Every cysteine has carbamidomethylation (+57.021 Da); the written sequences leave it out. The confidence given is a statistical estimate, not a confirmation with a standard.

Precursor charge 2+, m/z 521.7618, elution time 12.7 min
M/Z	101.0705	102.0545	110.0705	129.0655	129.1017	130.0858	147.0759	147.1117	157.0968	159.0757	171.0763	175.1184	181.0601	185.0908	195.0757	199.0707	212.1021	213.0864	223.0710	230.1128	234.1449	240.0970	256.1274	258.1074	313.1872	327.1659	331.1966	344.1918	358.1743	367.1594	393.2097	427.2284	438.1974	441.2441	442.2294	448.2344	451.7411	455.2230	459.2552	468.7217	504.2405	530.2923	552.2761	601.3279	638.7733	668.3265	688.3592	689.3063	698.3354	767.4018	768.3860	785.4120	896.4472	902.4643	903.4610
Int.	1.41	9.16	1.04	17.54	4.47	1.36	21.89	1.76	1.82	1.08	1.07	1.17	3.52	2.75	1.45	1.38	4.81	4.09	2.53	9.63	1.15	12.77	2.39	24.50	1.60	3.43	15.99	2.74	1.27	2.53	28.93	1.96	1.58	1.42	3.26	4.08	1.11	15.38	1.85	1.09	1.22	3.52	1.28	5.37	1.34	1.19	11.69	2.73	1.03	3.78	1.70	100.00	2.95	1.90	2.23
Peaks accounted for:
- y1 +K, 147.1117
- y2 +S, 234.1449
- y3 +P, 331.1966
- y4 +Q, 459.2552
- y5 +A, 530.2923
- y6 +A, 601.3279
- y7 +S, 688.3592
- y8 +P, 785.4120
- y8++, 393.2097
- b2 +[+42.0106]-SQ, 258.1074
- y1-H2O, 129.1017
- y1-NH3, 130.0858
- y3-H2O, 313.1872
- y4-H2O, 441.2441
- y4-NH3, 442.2294
- y8-H2O, 767.4018
- y8-NH3, 768.3860
- y9-NH3, 896.4472
- y9-H2O++, 448.2344
- b2-H2O, 240.0970
- a1, 102.0545
- a2, 230.1128
- a3, 327.1659
- int PS-CO, 157.0968
- int SA, 159.0757
- int PS, 185.0908
- int PSA, 256.1274
- int PSAAQ, 455.2230
- int PSAAQP, 552.2761
- imm. Q, 101.0705
Ranked matches:
  [+42.0106]-SQPSAAQPSK [near certain]
Calculated monoisotopic mass: 1041.5091 Da; Mass error: -0.0 ppm; Intensity explained: 77%; Bonds covered: 8 of 9; Protein's organism: Homo sapiens; Neutral mass: 1041.509 Da

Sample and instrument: The sample analysed here came from Homo sapiens. Proteolysis was carried out with trypsin. The technique used to fragment the peptides was HCD.